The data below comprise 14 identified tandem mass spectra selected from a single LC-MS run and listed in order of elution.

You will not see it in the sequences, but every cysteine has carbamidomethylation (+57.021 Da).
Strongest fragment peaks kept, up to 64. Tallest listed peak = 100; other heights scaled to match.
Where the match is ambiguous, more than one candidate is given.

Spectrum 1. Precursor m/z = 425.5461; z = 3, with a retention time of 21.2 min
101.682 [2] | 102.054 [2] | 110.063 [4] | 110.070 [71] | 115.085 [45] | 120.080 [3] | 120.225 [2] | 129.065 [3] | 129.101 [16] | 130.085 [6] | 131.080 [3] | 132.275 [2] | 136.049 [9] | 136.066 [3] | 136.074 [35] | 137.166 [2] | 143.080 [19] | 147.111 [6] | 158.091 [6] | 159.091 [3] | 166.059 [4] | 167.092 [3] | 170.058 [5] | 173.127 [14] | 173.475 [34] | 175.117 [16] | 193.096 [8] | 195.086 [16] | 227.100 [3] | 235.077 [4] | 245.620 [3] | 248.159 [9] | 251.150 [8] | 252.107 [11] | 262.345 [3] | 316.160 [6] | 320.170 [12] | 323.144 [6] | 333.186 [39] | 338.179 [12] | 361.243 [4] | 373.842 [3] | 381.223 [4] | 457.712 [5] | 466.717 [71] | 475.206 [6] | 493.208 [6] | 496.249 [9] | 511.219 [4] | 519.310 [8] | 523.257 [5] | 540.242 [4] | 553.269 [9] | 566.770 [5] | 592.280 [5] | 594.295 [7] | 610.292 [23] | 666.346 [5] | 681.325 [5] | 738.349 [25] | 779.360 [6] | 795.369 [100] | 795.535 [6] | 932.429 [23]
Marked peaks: {"y1": 175.117, "y3": 333.186, "y4": 496.249, "y5": 553.269, "y6": 610.292, "y7": 681.325, "y8": 738.349, "y9": 795.369, "y10": 932.429, "y10^2": 466.717, "y11^2": 523.257, "y12^2": 566.770, "b2": 143.080, "b7": 594.295, "y1-NH3": 158.091, "y3-NH3": 316.160, "y6-H2O": 592.280, "y10-H2O^2": 457.712, "a2": 115.085, "int. GA": 129.065, "int. HG-CO": 167.092, "int. HG": 195.086, "int. IH": 251.150, "int. HGG": 252.107, "int. SIH-H2O": 320.170, "int. HGGA": 323.144, "int. SIH": 338.179, "imm H": 110.070, "imm Y": 136.074}
Leading candidate: AASIHGGAGGYGTR, 99%
Theoretical neutral mass: 1273.6163 Da | Error: +0.1 ppm | Order not fixed by the main ion series: G12-T13

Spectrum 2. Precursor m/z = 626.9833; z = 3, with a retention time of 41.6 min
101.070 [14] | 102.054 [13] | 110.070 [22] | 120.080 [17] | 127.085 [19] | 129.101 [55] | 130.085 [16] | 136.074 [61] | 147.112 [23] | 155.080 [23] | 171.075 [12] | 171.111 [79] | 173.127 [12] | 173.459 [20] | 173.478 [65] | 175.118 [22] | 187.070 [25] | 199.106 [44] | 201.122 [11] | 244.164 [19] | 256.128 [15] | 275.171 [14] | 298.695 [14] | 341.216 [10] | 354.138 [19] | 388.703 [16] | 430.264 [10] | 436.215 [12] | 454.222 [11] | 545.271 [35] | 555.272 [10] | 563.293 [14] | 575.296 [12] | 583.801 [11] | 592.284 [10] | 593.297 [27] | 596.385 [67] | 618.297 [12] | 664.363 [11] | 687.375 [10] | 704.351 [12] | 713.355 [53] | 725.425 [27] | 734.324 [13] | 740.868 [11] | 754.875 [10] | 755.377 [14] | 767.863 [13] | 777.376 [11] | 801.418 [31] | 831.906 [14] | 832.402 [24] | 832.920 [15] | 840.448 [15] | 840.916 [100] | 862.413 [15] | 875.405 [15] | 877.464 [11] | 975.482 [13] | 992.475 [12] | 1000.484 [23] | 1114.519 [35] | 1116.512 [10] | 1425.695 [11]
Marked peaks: {"y1": 147.112, "y2": 244.164, "y5": 596.385, "y5^2": 298.695, "y6": 725.425, "y7": 840.448, "y8": 1000.484, "y9": 1114.519, "y12": 1425.695, "y12^2": 713.355, "y15^2": 840.916, "y16^3": 593.297, "b2": 199.106, "b5": 454.222, "y1-H2O": 129.101, "y1-NH3": 130.085, "y12-H2O^2": 704.351, "y13-H2O^2": 754.875, "y13-NH3^2": 755.377, "y15-H2O^2": 831.906, "y15-NH3^2": 832.402, "b5-H2O": 436.215, "b9-NH3": 862.413, "a2": 171.111, "int. PG-CO": 127.085, "int. PG": 155.080, "int. PGT": 256.128, "imm E": 102.054}
Leading candidate: TPPGTPTINCDEPVRPK, 99%
Theoretical neutral mass: 1877.9305 Da | Error: -1.3 ppm | Order not fixed by the main ion series: P3-T5, P6-I8, P13-R15

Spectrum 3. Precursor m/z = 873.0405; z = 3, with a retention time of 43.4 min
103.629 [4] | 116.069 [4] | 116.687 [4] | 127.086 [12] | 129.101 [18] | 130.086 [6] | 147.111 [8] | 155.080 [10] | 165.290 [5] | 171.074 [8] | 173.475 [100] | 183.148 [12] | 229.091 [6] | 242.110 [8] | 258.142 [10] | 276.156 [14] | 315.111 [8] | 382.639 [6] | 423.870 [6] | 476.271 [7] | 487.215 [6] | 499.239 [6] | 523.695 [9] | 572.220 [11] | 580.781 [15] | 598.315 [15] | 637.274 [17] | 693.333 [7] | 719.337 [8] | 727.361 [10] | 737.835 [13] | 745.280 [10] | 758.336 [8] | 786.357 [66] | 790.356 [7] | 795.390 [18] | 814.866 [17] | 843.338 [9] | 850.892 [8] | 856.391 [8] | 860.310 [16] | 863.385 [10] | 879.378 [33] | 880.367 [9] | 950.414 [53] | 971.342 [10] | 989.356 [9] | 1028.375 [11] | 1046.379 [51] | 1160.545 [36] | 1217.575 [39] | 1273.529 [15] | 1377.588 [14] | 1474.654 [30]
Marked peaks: {"y1": 147.111, "y2": 276.156, "y4": 476.271, "y6": 719.337, "y7": 879.378, "y8": 950.414, "y10": 1160.545, "y10^2": 580.781, "y11": 1217.575, "y12": 1377.588, "y13": 1474.654, "y13^2": 737.835, "y14^2": 786.357, "y15^2": 814.866, "b5": 487.215, "b7": 745.280, "b8": 860.310, "b9": 989.356, "b10": 1046.379, "b10^2": 523.695, "b11^2": 572.220, "y1-H2O": 129.101, "y1-NH3": 130.086, "y2-H2O": 258.142, "b4-NH3^2": 171.074, "b9-H2O": 971.342, "b10-H2O": 1028.375, "int. GP-CO": 127.086, "int. GP": 155.080, "int. PCG": 315.111}
Leading candidate: GGDKEEEDEGPPCGPIACNETVEK, 99%
Theoretical neutral mass: 2616.0956 Da | Error: +1.6 ppm | Order not fixed by the main ion series: G1-E5, P15-I16, N19-E20, T21-V22

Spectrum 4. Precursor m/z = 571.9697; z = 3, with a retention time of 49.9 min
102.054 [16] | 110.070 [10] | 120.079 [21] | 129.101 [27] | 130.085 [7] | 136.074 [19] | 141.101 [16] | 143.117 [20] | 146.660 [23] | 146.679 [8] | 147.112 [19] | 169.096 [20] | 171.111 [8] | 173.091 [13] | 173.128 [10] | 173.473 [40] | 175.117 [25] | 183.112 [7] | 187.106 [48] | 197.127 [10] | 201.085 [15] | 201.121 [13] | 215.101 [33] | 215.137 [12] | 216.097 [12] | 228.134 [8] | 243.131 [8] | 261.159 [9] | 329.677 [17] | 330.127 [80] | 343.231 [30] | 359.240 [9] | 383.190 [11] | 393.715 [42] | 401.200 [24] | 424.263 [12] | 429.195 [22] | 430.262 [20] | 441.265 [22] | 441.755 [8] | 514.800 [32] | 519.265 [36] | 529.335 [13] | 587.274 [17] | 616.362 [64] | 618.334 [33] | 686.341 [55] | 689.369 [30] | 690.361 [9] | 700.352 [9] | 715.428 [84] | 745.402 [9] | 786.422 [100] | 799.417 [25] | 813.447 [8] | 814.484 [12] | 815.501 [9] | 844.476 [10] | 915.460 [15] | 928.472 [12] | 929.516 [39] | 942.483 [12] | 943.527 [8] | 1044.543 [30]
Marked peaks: {"y1": 175.117, "y3": 359.240, "y4": 519.265, "y5": 618.334, "y6": 689.369, "y7": 786.422, "y7^2": 393.715, "y8": 915.460, "b3": 216.097, "b6": 587.274, "b7": 686.341, "b8": 799.417, "b9": 928.472, "imm E": 102.054}
Leading candidate: AGSKQDVIEPAVCALR, 99%
Theoretical neutral mass: 1712.8880 Da | Error: -0.4 ppm | Order not fixed by the main ion series: A1-S3, K4-D6, A14-L15

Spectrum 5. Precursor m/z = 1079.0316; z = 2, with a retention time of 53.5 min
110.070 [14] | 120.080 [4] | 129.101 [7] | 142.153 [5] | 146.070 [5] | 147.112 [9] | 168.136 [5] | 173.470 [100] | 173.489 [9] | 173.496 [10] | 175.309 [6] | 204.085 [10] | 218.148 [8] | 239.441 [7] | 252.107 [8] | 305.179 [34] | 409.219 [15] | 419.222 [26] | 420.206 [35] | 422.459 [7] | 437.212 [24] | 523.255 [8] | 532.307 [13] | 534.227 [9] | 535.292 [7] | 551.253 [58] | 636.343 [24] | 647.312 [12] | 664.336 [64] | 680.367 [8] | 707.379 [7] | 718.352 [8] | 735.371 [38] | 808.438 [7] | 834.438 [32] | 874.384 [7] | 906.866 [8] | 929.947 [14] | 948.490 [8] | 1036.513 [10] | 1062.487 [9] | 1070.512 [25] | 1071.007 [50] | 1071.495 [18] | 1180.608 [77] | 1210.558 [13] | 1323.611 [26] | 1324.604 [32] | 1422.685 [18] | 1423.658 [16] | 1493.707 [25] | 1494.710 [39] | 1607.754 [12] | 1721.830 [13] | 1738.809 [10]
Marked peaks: {"y1": 147.112, "y2": 218.148, "y3": 305.179, "y4": 419.222, "y5": 532.307, "y12": 1323.611, "y13": 1422.685, "y14": 1493.707, "b4": 437.212, "b5": 551.253, "b6": 664.336, "b7": 735.371, "b8": 834.438, "b9": 948.490, "b16": 1738.809, "y1-H2O": 129.101, "b5-NH3": 534.227, "b6-NH3": 647.312, "b7-NH3": 718.352, "b15-H2O": 1607.754, "a4": 409.219, "a5": 523.255, "a6": 636.343, "a7": 707.379, "parent-NH3^2": 1070.512, "int. HN": 252.107, "imm H": 110.070, "imm F": 120.080, "parent-NH3^2 isotope": 1071.007, "y12 isotope": 1324.604, "y14 isotope": 1494.710}
Leading candidate: LGEHNIAVNEGSEQFINSAK, 99%
Theoretical neutral mass: 2156.0498 Da | Error: -0.5 ppm | Order not fixed by the main ion series: L1-H4, E10-F15

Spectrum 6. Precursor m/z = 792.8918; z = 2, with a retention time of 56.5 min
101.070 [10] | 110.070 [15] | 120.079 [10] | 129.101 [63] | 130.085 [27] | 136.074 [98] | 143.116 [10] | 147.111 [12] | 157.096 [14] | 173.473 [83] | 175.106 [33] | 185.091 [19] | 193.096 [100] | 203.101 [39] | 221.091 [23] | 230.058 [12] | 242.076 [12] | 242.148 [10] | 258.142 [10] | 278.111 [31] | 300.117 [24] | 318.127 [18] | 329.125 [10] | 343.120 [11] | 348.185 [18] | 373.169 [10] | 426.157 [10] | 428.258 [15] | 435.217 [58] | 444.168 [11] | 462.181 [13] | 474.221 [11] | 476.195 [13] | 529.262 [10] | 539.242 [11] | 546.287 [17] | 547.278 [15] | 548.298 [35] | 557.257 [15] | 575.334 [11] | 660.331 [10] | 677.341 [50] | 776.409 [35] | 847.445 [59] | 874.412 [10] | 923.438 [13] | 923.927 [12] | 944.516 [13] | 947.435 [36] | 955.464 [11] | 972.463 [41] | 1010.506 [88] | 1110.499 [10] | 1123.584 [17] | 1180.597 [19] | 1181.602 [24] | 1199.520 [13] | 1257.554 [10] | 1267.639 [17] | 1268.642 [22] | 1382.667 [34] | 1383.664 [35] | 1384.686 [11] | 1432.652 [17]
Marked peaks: {"y1": 147.111, "y3": 348.185, "y4": 435.217, "y5": 548.298, "y6": 677.341, "y7": 776.409, "y8": 847.445, "y9": 1010.506, "y10": 1123.584, "y12": 1267.639, "y13": 1382.667, "b2": 203.101, "b3": 318.127, "b5": 462.181, "y1-H2O": 129.101, "y1-NH3": 130.085, "b2-H2O": 185.091, "b3-H2O": 300.117, "b5-H2O": 444.168, "b6-H2O": 557.257, "a2": 175.106, "int. SGL": 258.142, "int. DSGL": 373.169, "imm Y": 136.074, "y12 isotope": 1268.642, "y13 isotope": 1383.664}
Leading candidate: TTDSGLYAVEISSNK, 99%
Theoretical neutral mass: 1583.7679 Da | Error: +0.7 ppm | Order not fixed by the main ion series: S4-G5, S13-N14

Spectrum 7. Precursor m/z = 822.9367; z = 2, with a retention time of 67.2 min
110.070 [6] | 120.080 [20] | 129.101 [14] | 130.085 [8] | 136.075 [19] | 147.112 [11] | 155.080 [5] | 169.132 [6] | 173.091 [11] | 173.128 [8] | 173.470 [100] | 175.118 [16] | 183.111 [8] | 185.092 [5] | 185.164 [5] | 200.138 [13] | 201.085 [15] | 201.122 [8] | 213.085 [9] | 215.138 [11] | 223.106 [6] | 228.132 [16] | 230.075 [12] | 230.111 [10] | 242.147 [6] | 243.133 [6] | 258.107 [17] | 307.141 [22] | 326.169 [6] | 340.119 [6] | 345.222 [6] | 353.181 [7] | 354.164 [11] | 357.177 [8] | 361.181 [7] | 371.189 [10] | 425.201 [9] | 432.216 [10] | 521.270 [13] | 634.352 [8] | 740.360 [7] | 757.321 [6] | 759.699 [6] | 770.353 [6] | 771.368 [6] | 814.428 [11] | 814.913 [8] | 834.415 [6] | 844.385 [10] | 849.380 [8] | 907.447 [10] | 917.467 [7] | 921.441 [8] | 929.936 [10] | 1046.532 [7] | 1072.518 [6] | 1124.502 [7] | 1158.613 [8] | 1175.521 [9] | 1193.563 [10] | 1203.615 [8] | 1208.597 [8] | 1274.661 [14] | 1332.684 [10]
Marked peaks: {"y1": 147.112, "y2": 307.141, "y4": 521.270, "y5": 634.352, "y10": 1203.615, "y11": 1274.661, "b2": 258.107, "b3": 371.189, "b7": 770.353, "y1-H2O": 129.101, "y1-NH3": 130.085, "b3-H2O": 353.181, "b3-NH3": 354.164, "b4-NH3": 425.201, "b11-NH3": 1208.597, "a2": 230.111, "parent-NH3^2": 814.428}
Leading candidate: QEIAEAQQLITICK, 99%
Theoretical neutral mass: 1643.8553 Da | Error: +2.2 ppm | Order not fixed by the main ion series: Q1-E2, E5-Q7, Q8-L9, T11-I12

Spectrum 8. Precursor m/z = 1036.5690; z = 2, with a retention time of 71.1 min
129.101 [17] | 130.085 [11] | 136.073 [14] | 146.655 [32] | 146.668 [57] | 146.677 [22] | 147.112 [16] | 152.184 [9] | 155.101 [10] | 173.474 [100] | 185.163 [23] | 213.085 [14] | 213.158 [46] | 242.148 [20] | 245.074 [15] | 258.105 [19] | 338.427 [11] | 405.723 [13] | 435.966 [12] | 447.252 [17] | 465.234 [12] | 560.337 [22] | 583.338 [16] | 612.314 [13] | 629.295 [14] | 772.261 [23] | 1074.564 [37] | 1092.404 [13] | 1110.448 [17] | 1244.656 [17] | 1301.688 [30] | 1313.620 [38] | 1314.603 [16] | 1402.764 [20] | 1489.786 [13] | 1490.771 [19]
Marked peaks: {"y1": 147.112, "y4": 447.252, "y5": 560.337, "y10": 1074.564, "y12": 1244.656, "y13": 1301.688, "y14": 1402.764, "y15": 1489.786, "b2": 213.158, "b5": 583.338, "y1-H2O": 129.101, "y1-NH3": 130.085, "a2": 185.163}
Leading candidate: VLLQESTGGISQEAVLSNVK, 90%
Theoretical neutral mass: 2071.1161 Da | Error: +3.5 ppm | Order not fixed by the main ion series: V1-L2, L3-E5, G9-I10, S11-V15, S17-V19

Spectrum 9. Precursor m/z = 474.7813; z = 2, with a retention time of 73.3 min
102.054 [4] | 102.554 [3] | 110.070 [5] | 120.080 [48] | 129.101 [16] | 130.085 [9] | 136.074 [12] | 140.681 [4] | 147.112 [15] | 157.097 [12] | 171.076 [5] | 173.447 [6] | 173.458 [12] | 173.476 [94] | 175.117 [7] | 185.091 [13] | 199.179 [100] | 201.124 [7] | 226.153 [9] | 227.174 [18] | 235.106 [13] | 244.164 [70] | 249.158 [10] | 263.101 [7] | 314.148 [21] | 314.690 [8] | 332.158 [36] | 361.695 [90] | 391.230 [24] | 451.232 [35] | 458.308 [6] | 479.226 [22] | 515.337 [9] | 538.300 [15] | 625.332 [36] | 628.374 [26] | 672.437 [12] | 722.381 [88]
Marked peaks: {"y1": 147.112, "y2": 244.164, "y3": 391.230, "y4": 538.300, "y5": 625.332, "y6": 722.381, "y6^2": 361.695, "b2": 227.174, "y1-H2O": 129.101, "y1-NH3": 130.085, "y2-H2O": 226.153, "a2": 199.179, "int. PS-CO": 157.097, "int. PS": 185.091, "int. SF": 235.106, "int. PSF-H2O": 314.148, "int. PSF": 332.158, "int. PSFF": 479.226, "imm F": 120.080}
Leading candidate: LLPSFFPK, 99%
Theoretical neutral mass: 947.5480 Da | Error: +0.0 ppm | Order not fixed by the main ion series: none

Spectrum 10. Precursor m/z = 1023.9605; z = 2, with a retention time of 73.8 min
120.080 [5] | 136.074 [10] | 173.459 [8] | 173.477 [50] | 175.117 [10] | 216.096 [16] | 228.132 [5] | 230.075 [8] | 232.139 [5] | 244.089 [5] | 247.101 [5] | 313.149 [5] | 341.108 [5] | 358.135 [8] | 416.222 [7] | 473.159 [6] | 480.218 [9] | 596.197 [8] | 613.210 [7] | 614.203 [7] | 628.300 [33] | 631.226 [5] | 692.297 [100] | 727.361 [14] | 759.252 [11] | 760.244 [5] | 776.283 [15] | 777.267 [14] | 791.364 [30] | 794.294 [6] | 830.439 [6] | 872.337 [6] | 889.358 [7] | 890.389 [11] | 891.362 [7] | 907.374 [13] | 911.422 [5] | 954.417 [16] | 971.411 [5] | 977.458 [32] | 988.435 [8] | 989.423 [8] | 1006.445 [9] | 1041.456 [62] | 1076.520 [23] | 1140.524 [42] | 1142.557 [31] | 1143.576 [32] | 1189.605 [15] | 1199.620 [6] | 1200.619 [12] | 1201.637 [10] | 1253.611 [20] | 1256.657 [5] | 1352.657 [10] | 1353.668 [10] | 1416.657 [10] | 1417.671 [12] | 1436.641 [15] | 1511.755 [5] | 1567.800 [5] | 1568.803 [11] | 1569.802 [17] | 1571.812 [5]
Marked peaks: {"y1": 175.117, "y2": 232.139, "y4": 480.218, "y6": 692.297, "y7": 791.364, "y8": 954.417, "y9": 1041.456, "y10": 1140.524, "y11": 1253.611, "y12": 1416.657, "b2": 230.075, "b3": 358.135, "b4": 473.159, "b6": 631.226, "b7": 794.294, "b8": 907.374, "b9": 1006.445, "y4-CH4SO": 416.222, "y6-CH4SO": 628.300, "y9-CH4SO": 977.458, "y11-CH4SO": 1189.605, "b3-NH3": 341.108, "b6-H2O": 613.210, "b6-NH3": 614.203, "b7-H2O": 776.283, "b7-NH3": 777.267, "b8-H2O": 889.358, "b9-H2O": 988.435, "b9-NH3": 989.423, "int. QD-CO": 216.096, "int. QD": 244.089, "imm Y": 136.074, "y12 isotope": 1417.671}
Leading candidate: DNQDGTYLVSYVPDM[Oxidation]TGR, 99%
Theoretical neutral mass: 2045.9000 Da | Error: +3.1 ppm | Order not fixed by the main ion series: D1-N2, G5-T6, P13-D14, M15-T16

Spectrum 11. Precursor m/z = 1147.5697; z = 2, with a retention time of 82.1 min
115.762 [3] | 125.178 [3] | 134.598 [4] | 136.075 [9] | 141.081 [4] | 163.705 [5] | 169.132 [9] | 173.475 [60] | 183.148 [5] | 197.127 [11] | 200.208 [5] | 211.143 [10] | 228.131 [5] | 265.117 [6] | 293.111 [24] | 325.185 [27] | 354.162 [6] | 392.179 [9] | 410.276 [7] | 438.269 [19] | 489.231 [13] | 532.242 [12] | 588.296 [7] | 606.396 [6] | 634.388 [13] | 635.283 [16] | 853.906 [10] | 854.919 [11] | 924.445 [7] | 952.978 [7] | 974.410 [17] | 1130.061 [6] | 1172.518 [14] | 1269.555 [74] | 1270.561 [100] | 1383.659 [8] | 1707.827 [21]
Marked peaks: {"y4": 532.242, "y8": 974.410, "y10": 1172.518, "y11": 1269.555, "y11^2": 635.283, "y15^2": 853.906, "b2": 293.111, "b3": 392.179, "b4": 489.231, "b5": 588.296, "a2": 265.117, "int. PLN": 325.185, "int. PLNL": 438.269, "int. PVPLNL": 634.388, "imm Y": 136.075, "y11 isotope": 1270.561}
Leading candidate: YEVPVPLNLPPTPETDENNR, 90%
Theoretical neutral mass: 2293.1226 Da | Error: +1.0 ppm | Order not fixed by the main ion series: Y1-E2, P6-L9, P11-T12, P13-D16, E17-R20

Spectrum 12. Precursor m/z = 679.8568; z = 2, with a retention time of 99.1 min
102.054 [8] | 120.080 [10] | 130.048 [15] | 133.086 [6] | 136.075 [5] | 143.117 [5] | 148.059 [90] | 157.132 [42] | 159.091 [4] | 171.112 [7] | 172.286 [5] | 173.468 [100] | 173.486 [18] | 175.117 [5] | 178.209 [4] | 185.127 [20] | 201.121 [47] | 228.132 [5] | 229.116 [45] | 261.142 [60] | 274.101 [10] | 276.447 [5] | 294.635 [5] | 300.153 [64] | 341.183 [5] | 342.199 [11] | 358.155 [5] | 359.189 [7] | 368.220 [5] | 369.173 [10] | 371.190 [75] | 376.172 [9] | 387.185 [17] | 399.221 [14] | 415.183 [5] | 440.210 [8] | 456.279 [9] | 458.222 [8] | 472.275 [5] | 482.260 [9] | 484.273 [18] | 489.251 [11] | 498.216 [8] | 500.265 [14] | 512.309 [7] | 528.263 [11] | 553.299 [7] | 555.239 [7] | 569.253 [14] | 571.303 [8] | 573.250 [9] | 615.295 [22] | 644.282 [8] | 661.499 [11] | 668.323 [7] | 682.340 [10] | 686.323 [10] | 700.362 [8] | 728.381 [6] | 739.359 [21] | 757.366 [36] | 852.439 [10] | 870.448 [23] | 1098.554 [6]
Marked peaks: {"y1": 148.059, "y2": 261.142, "y3": 376.172, "y4": 489.251, "b2": 185.127, "b3": 300.153, "b4": 371.190, "b5": 484.273, "b6": 571.303, "b8": 757.366, "b9": 870.448, "b11": 1098.554, "y1-H2O": 130.048, "y3-H2O": 358.155, "b6-H2O": 553.299, "b7-H2O": 682.340, "b8-H2O": 739.359, "b9-H2O": 852.439, "a2": 157.132, "a5": 456.279, "int. GI-CO": 143.117, "int. GI": 171.112, "int. LS": 201.121, "int. ID": 229.116, "int. SEG": 274.101, "int. ILD": 342.199, "int. DALS": 387.185, "int. GILD": 399.221, "imm E": 102.054}
Leading candidate: AIDALSEGILDLE, 99%
Theoretical neutral mass: 1357.6977 Da | Error: +1.0 ppm | Order not fixed by the main ion series: A1-I2, E7-G8

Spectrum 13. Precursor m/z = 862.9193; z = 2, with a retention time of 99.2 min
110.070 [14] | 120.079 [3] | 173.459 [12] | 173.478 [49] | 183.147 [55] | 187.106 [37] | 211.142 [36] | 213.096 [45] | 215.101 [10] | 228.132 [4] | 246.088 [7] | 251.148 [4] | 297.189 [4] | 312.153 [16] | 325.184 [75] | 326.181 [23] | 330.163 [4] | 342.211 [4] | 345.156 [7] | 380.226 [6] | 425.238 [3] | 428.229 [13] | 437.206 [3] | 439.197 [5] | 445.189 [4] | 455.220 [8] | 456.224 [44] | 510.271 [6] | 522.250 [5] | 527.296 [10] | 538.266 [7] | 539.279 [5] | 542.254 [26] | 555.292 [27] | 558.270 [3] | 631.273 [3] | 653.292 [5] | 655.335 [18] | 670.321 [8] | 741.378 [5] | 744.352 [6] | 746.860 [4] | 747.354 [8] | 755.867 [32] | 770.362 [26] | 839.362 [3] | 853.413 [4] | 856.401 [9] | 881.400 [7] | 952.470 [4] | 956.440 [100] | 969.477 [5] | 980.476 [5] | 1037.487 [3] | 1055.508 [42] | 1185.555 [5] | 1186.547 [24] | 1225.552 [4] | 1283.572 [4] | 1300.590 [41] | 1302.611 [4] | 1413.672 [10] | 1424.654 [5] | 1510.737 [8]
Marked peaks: {"y2": 213.096, "y3": 326.181, "y4": 455.220, "y5": 542.254, "y6": 655.335, "y7": 770.362, "y8": 956.440, "y9": 1055.508, "y10": 1186.547, "y11": 1300.590, "y12": 1413.672, "y13": 1510.737, "y13^2": 755.867, "b2": 215.101, "b3": 312.153, "b4": 425.238, "b5": 539.279, "b6": 670.321, "y4-H2O": 437.206, "y11-NH3": 1283.572, "y13-H2O^2": 746.860, "y13-NH3^2": 747.354, "b5-NH3": 522.250, "b6-NH3": 653.292, "a2": 187.106, "int. PL-CO": 183.147, "int. PL": 211.142, "int. LN": 228.132, "int. NM": 246.088, "int. LH": 251.148, "int. PLN": 325.184, "int. ISE": 330.163, "int. NMV": 345.156, "int. DISE": 445.189, "int. PLNM": 456.224, "int. PLNMV": 555.292, "imm H": 110.070}
Leading candidate: DVPLNMVWDISELHG, 99%
Theoretical neutral mass: 1723.8240 Da | Error: +0.1 ppm | Order not fixed by the main ion series: D1-V2, H14-G15

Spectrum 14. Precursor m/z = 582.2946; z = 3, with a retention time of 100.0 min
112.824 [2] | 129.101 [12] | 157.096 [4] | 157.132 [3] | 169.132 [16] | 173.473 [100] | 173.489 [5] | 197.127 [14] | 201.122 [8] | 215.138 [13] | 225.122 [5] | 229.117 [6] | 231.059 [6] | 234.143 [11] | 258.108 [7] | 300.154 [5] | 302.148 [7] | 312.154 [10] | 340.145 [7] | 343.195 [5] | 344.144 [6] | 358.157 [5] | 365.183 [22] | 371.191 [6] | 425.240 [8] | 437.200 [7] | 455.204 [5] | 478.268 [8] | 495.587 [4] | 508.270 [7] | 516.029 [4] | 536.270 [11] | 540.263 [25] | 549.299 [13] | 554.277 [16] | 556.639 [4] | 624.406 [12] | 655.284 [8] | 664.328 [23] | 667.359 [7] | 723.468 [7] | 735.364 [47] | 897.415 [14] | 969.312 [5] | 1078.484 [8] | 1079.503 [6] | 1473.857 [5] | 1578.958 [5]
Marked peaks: {"y2": 234.143, "y3": 365.183, "y4": 478.268, "y5": 549.299, "y6": 664.328, "y7": 735.364, "b3": 358.157, "b4": 455.204, "b5": 554.277, "b6": 667.359, "b8": 897.415, "y1-H2O": 129.101, "b2-H2O": 225.122, "b3-H2O": 340.145, "b4-H2O": 437.200, "b5-H2O": 536.270, "a2": 215.138, "int. ADA": 258.108, "int. DIA": 300.154, "int. DPV": 312.154, "int. LDD": 344.144, "int. IADA": 371.191, "int. PVLDD": 540.263}
Leading candidate: EIDPVLDDIADAIMSK, 99%
Theoretical neutral mass: 1743.8601 Da | Error: +1.1 ppm | Order not fixed by the main ion series: E1-D3, S15-K16

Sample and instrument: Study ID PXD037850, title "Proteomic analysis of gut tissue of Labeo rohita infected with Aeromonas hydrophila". Sample from Labeo rohita. Proteomic comparison of intestine tissue of Labeo rohita (rohu) infected with Aeromonas hydrophila versus PBS-injected controls, sampled 48 hours after challenge. Label-free discovery proteomics on four pooled samples per group, with targeted SRM validation. Sample conditions: material: intestine tissue; treatment: vehicle (PBS injection); time: 48 hours post infection. The sample was digested using trypsin. Mass spectrometer Orbitrap Fusion, fragmentation HCD.